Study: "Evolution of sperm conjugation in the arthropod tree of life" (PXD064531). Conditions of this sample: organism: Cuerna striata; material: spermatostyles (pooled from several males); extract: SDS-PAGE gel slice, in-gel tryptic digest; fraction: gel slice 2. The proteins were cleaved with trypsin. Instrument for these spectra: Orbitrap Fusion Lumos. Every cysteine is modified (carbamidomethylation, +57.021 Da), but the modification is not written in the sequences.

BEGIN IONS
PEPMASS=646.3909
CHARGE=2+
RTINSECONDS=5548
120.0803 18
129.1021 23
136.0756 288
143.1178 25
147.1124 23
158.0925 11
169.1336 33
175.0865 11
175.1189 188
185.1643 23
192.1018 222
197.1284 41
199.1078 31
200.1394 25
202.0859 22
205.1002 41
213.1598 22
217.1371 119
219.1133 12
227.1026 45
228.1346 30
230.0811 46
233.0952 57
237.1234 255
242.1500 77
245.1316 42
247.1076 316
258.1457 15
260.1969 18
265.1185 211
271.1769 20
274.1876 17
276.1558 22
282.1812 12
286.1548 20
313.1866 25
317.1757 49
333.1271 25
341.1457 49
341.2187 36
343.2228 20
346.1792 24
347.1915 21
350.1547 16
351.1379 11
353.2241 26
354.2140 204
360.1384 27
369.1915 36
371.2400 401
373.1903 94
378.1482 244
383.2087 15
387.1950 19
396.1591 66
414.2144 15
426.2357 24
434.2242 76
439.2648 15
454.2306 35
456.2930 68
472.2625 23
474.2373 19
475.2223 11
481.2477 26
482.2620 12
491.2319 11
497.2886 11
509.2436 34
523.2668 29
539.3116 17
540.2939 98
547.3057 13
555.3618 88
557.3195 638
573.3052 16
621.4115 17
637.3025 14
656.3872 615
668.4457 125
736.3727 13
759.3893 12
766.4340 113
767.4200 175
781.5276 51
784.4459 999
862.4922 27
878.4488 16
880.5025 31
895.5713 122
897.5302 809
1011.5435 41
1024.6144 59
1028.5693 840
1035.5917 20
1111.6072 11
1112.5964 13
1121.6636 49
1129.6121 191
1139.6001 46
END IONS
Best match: GLPENLIVPALR
Probability: 90%
Modified residues: none
Intensity explained: 9%
Bonds covered: 8 of 11
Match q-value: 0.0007
Source protein: Dynein heavy chain linker domain-containing protein (g.6434, A0A1B6FGB3)
Protein positions: 80-91
Ion assignments:
  175.1189 y1
  668.4457 y6
  895.5713 y8
  555.3618 y5
  456.2930 y4
  1024.6144 y9
  781.5276 y7
  1121.6636 y10
  143.1178 a2
  271.1769 y2-NH3
  439.2648 y4-NH3
  158.0925 y1-NH3
Likely interfering peptide: YTMLQVWPVR, 2+, precursor 646.84. Ions: b2 265.1185, y2 274.1876, y3 371.2400, b3 396.1591, b4 509.2436, y4 557.3195, b5 637.3025, y5 656.3872, b6 736.3727, y6 784.4459, y7 897.5302, y8 1028.5693, y9 1129.6121